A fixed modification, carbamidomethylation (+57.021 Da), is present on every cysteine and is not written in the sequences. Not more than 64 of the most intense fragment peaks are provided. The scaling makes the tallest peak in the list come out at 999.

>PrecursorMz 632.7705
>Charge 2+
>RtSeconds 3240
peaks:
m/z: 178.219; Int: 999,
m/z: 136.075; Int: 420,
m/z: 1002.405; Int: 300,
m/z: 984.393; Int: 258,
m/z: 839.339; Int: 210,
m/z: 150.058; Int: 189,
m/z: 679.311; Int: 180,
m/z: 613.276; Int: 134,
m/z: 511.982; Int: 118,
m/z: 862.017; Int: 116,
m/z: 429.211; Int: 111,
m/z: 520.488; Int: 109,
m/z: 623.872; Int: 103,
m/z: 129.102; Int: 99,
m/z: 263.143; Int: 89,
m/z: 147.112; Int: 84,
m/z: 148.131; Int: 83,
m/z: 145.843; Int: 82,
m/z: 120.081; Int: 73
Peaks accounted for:
150.06  y1 +M
263.14  y2 +I
839.34  b6
1002.41  b7 +Y
984.39  b7-H2O
136.08  imm. Y
Rank 1: YCK(gg)DGTYIM 0.90
Modified residues: a diglycine remnant of ubiquitin on K3 | Elemental formula: C54H81N13O18S2 | Mass error: +0.0 ppm | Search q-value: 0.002 | Source protein: Proton-coupled zinc antiporter SLC30A5 (SLC30A5, Q8TAD4) | Location: 757-765 | Protein's organism: Homo sapiens | Residues the ladder does not order: Y1-T6

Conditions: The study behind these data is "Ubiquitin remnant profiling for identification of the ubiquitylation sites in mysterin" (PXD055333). The sample was sourced from Homo sapiens. Sample conditions: strain: HEK293T; material: cells; genotype: mysterin RZ finger mutant (H4509A) overexpression; extract: K-ε-GG ubiquitin remnant peptide enrichment. Digestion was done with trypsin. How were the spectra acquired? On Orbitrap Fusion Lumos, using HCD.